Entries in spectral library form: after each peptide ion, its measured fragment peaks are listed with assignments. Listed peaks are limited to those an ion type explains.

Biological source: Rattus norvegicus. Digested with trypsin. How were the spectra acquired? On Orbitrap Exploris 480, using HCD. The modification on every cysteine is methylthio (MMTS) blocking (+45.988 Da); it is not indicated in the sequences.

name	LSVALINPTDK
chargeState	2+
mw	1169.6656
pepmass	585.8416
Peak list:
129.102	17 [y1-H2O]
159.113	25 [internal SV-CO]
171.113	17 [internal VA]
173.128	27 [a2]
187.108	19 [internal SV]
201.123	100 [b2]
282.181	38 [b3-H2O]
371.229	18 [b4]
460.241	46 [y4]
574.282	39 [y5]
687.371	49 [y6]
800.453	50 [y7]
871.490	73 [y8]
970.552	29 [y9]
//
Estimated probability: 99%